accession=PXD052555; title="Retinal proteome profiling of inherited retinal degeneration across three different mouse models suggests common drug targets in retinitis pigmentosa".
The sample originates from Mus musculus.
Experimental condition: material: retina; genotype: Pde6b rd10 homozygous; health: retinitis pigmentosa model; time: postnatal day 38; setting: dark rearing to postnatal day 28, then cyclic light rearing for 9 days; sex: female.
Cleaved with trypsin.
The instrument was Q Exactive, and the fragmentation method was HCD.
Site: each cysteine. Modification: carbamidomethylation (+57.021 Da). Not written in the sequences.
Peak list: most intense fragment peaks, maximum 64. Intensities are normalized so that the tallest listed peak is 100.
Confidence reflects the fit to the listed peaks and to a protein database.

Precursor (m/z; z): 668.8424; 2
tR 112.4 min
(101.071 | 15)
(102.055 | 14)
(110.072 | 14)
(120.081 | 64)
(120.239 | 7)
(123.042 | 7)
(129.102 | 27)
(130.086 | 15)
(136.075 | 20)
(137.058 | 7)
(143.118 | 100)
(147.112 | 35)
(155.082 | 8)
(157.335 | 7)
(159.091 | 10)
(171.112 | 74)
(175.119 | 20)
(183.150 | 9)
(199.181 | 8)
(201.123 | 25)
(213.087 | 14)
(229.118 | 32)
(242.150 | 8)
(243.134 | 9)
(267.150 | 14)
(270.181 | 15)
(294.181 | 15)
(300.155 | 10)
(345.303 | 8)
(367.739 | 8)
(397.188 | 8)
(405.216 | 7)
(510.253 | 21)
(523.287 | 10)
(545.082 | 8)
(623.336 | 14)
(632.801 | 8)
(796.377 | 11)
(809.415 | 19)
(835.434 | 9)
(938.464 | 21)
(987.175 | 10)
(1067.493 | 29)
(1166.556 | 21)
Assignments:
y1: 147.112
y2: 294.181
y4: 510.253
y5: 623.336
y6: 809.415
y6 2+: 405.216
y7: 938.464
y8: 1067.493
y9: 1166.556
b2: 171.112
b3: 270.181
y1-H2O: 129.102
y1-NH3: 130.086
a2: 143.118
int. LS: 201.123
int. VE: 229.118
immonium E: 102.055
immonium F: 120.081
immonium W: 159.091
Suggested sequence: AVVEEWLSEFK
Posterior probability: 99%
Could also be: nothing close
PTMs: none
Elemental formula: C63H93N13O19
Precursor mass error: -0.6 ppm
Matched intensity: 68%
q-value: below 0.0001
Organism: Mus musculus
Precursor neutral mass: 1335.670 Da
Stretches of unproven order: A1-V2, S8-E9